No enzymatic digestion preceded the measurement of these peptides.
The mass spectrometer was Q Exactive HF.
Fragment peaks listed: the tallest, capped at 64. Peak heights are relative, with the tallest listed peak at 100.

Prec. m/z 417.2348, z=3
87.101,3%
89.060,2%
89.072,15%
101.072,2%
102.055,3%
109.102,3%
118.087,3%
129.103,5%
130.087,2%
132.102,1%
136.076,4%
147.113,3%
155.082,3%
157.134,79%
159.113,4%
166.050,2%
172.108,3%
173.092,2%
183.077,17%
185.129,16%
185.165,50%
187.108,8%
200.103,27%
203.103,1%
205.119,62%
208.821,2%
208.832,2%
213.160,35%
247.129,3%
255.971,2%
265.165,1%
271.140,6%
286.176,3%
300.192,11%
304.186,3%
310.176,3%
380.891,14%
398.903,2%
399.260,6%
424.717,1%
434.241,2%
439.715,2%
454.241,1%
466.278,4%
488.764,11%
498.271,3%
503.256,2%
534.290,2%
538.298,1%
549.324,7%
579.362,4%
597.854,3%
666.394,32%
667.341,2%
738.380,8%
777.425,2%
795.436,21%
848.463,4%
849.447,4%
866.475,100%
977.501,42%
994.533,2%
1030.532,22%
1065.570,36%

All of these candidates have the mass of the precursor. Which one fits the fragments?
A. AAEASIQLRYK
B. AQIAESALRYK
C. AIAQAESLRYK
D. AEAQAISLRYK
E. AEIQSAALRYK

Answer: C
Counting the matched b and y ions gives 4 for A, 6 for B, 10 for C, 5 for D and 4 for E.

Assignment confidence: 99%
Annotation:
- 147.113: y1
- 310.176: y2
- 466.278: y3
- 579.362: y4
- 666.394: y5
- 795.436: y6
- 866.475: y7
- 994.533: y8
- 1065.570: y9
- 185.129: b2
- 129.103: y1-H2O
- 130.087: y1-NH3
- 777.425: y6-H2O
- 848.463: y7-H2O
- 849.447: y7-NH3
- 977.501: y8-NH3
- 488.764: y8-H2O²⁺
- 157.134: a2
- 172.108: int AQ-CO
- 200.103: int AQ
- 271.140: int AQA
- 101.072: imm(Q)
- 102.055: imm(E)
- 136.076: imm(Y)